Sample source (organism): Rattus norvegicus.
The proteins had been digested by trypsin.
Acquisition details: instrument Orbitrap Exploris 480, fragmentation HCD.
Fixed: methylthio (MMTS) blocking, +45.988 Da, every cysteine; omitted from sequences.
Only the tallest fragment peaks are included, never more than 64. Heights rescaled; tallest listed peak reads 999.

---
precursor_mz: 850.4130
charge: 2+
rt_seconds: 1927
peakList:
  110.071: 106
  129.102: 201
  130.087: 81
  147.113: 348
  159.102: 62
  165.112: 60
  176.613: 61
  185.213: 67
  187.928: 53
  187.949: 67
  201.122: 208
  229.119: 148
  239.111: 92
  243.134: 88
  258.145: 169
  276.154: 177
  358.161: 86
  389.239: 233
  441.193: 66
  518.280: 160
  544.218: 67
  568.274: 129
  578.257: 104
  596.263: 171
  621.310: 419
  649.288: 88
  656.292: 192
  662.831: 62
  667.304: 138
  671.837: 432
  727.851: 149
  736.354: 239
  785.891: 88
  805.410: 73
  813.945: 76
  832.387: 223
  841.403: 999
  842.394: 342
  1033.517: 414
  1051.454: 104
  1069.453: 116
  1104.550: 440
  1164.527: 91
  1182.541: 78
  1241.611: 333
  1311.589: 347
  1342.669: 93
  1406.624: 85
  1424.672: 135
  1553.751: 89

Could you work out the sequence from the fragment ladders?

At charge 2+, a precursor m/z of 850.4130 gives a neutral mass of 1698.811 Da.

y ions: C-terminus first, starting mass water plus a proton (19.018):
y1 147.113: +128.095 = K
y2 276.154: +129.041 = E
y3 389.239: +113.085 = L/I
y4 518.280: +129.041 = E
y? 1033.517: +515.237 = a gap (residues unknown)
y? 1104.550: +71.033 = A
y? 1241.611: +137.061 = H
y? 1342.669: +101.058 = T
What is left from the last y ion to MH+: 357.15 = a gap (residues unknown)

b-ion ladder, read starting at the N-terminus, from a single proton (1.007):
b2 229.119: +228.112 = possibly D + L/I, or E + V, or M + P
b3 358.161: +129.042 = E
b5 596.263: +238.102 = possibly H + T
b6 667.304: +71.041 = A
b? 1069.453: +402.149 = a gap (residues unknown)
b? 1182.541: +113.088 = L/I
b? 1311.589: +129.048 = E
b? 1424.672: +113.083 = L/I
How far from the last b ion to MH+ minus water? 257.14 = possibly A + W, or E + K, or R + T

That gives [228.112]ETHA[402.149]LELEK; these steps do not settle the rest. L is written for L/I.

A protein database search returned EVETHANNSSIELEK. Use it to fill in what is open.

228.112: EV, 228.111 by calculation
402.149: NNSS, 402.150 by calculation
Its calculated mass is 1698.806 Da, and the precursor gives 1698.811.

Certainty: 0.99
Matched peaks: immonium H (110.07), y1-H2O (129.10), y1-NH3 (130.09), y1 (147.11), a2 (201.12), b2 (229.12), internal IE (243.13), y2-H2O (258.15), y2 (276.15), b3 (358.16), y3 (389.24), b4-H2O (441.19), y4 (518.28), a5 (568.27), b5-H2O (578.26), b5 (596.26), y11++ (621.31), b6-H2O (649.29), b12++ (656.29), y12-H2O++ (662.83), b6 (667.30), y12++ (671.84), y13-NH3++ (727.85), y13++ (736.35), y14++ (785.89), p-H2O++ (841.40), y9 (1033.52), b10-H2O (1051.45), b10 (1069.45), y10 (1104.55), b11-H2O (1164.53), b11 (1182.54), y11 (1241.61), b12 (1311.59), y12 (1342.67), b13 (1424.67), y14-NH3 (1553.75)